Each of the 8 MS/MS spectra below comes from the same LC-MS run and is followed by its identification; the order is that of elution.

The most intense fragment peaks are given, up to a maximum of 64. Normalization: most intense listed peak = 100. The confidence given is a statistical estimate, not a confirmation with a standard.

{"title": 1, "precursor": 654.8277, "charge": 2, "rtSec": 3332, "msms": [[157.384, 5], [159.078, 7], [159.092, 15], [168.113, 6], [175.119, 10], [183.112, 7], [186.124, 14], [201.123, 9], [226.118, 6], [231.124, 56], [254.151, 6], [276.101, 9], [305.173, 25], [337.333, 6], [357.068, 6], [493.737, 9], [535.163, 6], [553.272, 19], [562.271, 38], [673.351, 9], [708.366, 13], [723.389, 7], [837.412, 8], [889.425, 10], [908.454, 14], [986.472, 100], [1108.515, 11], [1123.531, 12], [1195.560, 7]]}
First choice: GKHPESPWGWK (90%)
Calculated monoisotopic mass: 1307.6411 Da
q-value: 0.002
Protein match: Large ribosomal subunit protein uL2 (rplB, O66434)
Position in protein: 268-278
Assignments: {"673.351": "y5+", "889.425": "y7+", "986.472": "y8+", "493.737": "y8++", "1123.531": "y9+", "562.271": "y9++", "186.124": "b2+", "553.272": "y9-H2O++", "168.113": "b2-H2O+", "305.173": "b3-H2O+", "159.092": "imm. W"}

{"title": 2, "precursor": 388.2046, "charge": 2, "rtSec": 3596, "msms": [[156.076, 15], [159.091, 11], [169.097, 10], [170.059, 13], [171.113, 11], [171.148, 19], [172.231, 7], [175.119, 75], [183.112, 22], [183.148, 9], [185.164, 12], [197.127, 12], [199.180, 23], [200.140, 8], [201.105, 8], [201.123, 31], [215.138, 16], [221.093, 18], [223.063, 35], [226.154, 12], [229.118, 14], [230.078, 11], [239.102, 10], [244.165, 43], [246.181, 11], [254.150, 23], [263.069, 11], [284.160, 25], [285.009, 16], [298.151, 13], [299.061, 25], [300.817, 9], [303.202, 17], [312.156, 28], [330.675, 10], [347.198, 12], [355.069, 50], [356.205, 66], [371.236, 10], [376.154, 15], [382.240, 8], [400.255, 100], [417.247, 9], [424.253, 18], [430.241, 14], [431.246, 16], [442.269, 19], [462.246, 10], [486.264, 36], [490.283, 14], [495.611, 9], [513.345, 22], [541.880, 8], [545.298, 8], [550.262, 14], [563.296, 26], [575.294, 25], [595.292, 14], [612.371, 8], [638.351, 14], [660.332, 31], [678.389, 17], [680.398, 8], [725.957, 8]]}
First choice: M(+15.99)DLPGVK (90%)
Calculated monoisotopic mass: 774.3946 Da
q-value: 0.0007
Protein match: Small heat shock protein (Class I) (hspC, O67316)
Position in protein: 56-62
Assignments: {"246.181": "y2+", "303.202": "y3+", "400.255": "y4+", "513.345": "y5+", "263.069": "b2+", "376.154": "b3+", "312.156": "b3-CH4SO+", "356.205": "p-CH4SO++"}

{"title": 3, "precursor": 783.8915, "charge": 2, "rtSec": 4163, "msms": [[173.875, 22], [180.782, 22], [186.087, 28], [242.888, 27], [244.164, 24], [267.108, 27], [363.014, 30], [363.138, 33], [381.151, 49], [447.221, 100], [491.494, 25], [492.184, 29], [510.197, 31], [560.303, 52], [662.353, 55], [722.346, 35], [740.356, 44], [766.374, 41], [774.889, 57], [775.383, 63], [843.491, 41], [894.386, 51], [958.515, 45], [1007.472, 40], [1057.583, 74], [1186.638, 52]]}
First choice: ENHEVDAVIIGQDK (99%)
Calculated monoisotopic mass: 1565.7686 Da
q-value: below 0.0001
Protein match: Uncharacterized protein (aq_966, O67096)
Position in protein: 15-28
Assignments: {"447.221": "y4+", "560.303": "y5+", "843.491": "y8+", "958.515": "y9+", "1057.583": "y10+", "1186.638": "y11+", "662.353": "y12++", "381.151": "b3+", "510.197": "b4+", "894.386": "b8+", "1007.472": "b9+", "363.138": "b3-H2O+", "492.184": "b4-H2O+", "774.889": "p-H2O++", "775.383": "p-NH3++", "186.087": "int. GQ", "267.108": "int. HE"}

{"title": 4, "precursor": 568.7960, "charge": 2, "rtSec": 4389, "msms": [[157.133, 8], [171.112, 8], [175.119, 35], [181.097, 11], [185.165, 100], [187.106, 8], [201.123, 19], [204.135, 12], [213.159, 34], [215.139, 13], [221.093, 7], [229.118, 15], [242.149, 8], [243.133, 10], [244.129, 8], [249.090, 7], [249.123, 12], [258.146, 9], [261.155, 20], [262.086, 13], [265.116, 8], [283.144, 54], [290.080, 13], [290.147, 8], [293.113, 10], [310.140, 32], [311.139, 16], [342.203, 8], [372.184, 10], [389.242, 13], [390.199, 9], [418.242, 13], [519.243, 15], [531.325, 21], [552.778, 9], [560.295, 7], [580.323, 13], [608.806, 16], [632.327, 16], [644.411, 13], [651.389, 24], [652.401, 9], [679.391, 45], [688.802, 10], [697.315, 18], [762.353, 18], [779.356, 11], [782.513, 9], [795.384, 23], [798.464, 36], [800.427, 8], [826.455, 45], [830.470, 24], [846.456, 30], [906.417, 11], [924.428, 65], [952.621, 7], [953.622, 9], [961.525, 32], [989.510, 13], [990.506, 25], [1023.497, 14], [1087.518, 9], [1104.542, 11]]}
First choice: LVEYLEENK (99%)
Calculated monoisotopic mass: 1135.5761 Da
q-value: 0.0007
Protein match: Uncharacterized protein aq_1453 (aq_1453, O67438)
Position in protein: 115-123
Assignments: {"261.155": "y2+", "390.199": "y3+", "519.243": "y4+", "632.327": "y5+", "795.384": "y6+", "924.428": "y7+", "1023.497": "y8+", "213.159": "b2+", "342.203": "b3+", "244.129": "y2-NH3+", "372.184": "y3-H2O+", "906.417": "y7-H2O+", "185.165": "a2+"}

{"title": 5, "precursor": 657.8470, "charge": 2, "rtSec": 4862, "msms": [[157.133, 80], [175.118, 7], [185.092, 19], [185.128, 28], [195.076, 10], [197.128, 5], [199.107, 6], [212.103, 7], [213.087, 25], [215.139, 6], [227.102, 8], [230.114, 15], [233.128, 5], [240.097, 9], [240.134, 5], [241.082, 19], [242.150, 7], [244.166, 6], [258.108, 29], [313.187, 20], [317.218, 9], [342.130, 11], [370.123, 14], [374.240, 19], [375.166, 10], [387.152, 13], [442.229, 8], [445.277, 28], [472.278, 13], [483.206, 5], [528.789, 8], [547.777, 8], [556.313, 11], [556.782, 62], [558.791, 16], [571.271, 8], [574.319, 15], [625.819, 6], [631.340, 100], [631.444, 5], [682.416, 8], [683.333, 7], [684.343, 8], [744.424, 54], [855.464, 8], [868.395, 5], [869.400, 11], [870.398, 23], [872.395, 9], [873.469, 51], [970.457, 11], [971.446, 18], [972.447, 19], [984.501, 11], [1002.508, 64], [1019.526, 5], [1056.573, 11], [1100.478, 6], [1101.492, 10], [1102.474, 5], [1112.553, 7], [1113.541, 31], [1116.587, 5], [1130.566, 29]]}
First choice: AIQEELGEAGGIK (99%)
Calculated monoisotopic mass: 1313.6827 Da
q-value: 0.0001
Protein match: Lon protease (lon, O66605)
Position in protein: 246-258
Assignments: {"317.218": "y3+", "374.240": "y4+", "445.277": "y5+", "574.319": "y6+", "631.340": "y7+", "744.424": "y8+", "873.469": "y9+", "1002.508": "y10+", "1130.566": "y11+", "185.128": "b2+", "313.187": "b3+", "442.229": "b4+", "571.271": "b5+", "556.313": "y6-H2O+", "855.464": "y9-H2O+", "984.501": "y10-H2O+", "1112.553": "y11-H2O+", "1113.541": "y11-NH3+", "556.782": "y11-H2O++", "157.133": "a2+", "230.114": "int. QE-CO", "240.097": "int. QE-H2O", "242.150": "int. IQ", "258.108": "int. QE", "387.152": "int. QEE"}

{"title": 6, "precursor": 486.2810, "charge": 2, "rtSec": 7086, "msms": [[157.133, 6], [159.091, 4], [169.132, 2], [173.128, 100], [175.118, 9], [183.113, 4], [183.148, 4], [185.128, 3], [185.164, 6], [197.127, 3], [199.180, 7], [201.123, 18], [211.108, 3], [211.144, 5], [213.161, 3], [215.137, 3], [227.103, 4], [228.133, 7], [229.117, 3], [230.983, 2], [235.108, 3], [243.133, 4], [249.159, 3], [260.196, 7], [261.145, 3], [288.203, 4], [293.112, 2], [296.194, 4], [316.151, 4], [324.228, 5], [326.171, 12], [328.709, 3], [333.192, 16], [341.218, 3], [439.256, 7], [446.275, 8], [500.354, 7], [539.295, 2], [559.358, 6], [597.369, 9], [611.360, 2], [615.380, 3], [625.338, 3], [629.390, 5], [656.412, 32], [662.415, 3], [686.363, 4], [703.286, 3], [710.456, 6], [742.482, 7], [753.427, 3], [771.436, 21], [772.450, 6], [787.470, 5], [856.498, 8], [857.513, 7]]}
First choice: SIDPLLWK (99%)
Calculated monoisotopic mass: 970.5488 Da
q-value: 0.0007
Protein match: Glycogen phosphorylase (glgP, O66932)
Position in protein: 31-38
Assignments: {"333.192": "y2+", "446.275": "y3+", "559.358": "y4+", "656.412": "y5+", "328.709": "y5++", "771.436": "y6+", "201.123": "b2+", "316.151": "b3+", "753.427": "y6-H2O+", "183.113": "b2-H2O+", "173.128": "a2+", "183.148": "int. PL-CO", "211.144": "int. PL", "229.117": "int. ID", "324.228": "int. PLL", "326.171": "int. IDP", "439.256": "int. IDPL", "159.091": "imm. W"}

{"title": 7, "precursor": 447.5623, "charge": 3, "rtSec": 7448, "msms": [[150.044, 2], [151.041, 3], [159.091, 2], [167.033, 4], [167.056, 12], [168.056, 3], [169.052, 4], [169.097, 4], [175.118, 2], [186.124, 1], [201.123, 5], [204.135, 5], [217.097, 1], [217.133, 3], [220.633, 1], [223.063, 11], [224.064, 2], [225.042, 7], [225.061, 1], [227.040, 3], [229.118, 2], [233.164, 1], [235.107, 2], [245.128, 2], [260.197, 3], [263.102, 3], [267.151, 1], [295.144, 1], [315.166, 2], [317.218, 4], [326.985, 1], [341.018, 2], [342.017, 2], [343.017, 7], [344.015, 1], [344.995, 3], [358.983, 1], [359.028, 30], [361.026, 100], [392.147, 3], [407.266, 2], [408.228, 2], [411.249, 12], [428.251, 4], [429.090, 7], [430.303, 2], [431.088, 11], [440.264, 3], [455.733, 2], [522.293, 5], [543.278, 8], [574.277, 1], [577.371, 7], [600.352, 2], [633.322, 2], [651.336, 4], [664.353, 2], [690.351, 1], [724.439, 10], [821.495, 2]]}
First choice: KGELDFEDFIK (90%)
Calculated monoisotopic mass: 1339.6660 Da
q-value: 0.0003
Protein match: Probable glycine dehydrogenase (decarboxylating) subunit 2 (gcvPB, O67740)
Position in protein: 189-199
Assignments: {"260.197": "y2+", "407.266": "y3+", "204.135": "y3++", "522.293": "y4+", "651.336": "y5+", "186.124": "b2+", "315.166": "b3+", "428.251": "b4+", "543.278": "b5+", "690.351": "b6+", "633.322": "y5-H2O+", "169.097": "b2-NH3+"}

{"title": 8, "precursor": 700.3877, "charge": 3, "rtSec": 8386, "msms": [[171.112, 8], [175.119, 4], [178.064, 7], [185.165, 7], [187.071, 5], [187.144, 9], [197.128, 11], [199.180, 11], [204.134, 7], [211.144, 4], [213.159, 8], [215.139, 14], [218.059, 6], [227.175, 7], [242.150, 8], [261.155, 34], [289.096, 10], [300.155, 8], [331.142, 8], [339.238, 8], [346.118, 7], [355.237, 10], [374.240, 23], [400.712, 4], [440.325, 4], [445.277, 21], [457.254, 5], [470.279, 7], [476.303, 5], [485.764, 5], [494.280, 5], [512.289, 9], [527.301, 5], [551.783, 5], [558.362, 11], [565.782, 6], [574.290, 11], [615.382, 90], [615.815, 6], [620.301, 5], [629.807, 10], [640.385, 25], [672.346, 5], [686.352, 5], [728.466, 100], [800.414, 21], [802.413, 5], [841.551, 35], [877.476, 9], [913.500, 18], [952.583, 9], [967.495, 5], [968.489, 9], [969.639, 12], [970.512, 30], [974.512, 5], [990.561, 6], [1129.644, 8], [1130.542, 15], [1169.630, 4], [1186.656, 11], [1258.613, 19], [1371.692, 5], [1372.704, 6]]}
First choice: KPIMGIC(+57.02)LGC(+57.02)QIIGLALGGK (99%)
Calculated monoisotopic mass: 2098.1465 Da
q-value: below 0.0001
Protein match: Carbamoyl phosphate synthase small chain (carA, O66727)
Position in protein: 258-277
Assignments: {"204.134": "y2+", "261.155": "y3+", "374.240": "y4+", "445.277": "y5+", "558.362": "y6+", "615.382": "y7+", "728.466": "y8+", "841.551": "y9+", "1129.644": "y11+", "1186.656": "y12+", "339.238": "b3+", "470.279": "b4+", "527.301": "b5+", "640.385": "b6+", "800.414": "b7+", "400.712": "b7++", "913.500": "b8+", "457.254": "b8++", "970.512": "b9+", "485.764": "b9++", "1130.542": "b10+", "565.782": "b10++", "1258.613": "b11+", "629.807": "b11++", "1371.692": "b12+", "686.352": "b12++", "952.583": "y10-NH3+", "1169.630": "y12-NH3+", "171.112": "int. GI", "199.180": "int. II-CO", "211.144": "int. PI", "218.059": "int. GC(+57.02)", "227.175": "int. II", "242.150": "int. QI", "289.096": "int. C(+57.02)Q", "331.142": "int. GIC(+57.02)", "346.118": "int. GC(+57.02)Q", "355.237": "int. QII", "512.289": "int. PIMGI", "1372.704": "b12+ M+1"}

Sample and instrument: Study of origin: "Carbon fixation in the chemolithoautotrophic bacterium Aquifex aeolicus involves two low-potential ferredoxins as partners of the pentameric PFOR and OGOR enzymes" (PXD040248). Sample origin: Aquifex aeolicus. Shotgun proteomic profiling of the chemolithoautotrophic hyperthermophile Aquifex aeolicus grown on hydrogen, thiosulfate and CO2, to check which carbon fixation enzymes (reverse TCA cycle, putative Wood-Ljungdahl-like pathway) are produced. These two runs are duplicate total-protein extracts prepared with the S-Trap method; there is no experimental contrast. Cells lysed, total soluble and membrane proteins solubilised in 5% SDS, trypsin digested on S-Trap micro columns; nano-LC C18 (EASY-spray) on Q Exactive Plus, top-10 data-dependent acquisition, Proteome Discoverer/Sequest search. Experimental condition: strain: VF5; material: cells; medium: SME mineral medium with thiosulfate under H2/CO2; time: late exponential phase; extract: total protein extract (5% SDS), S-Trap digestion. The peptides come from proteins digested with trypsin. The fragmentation method was HCD.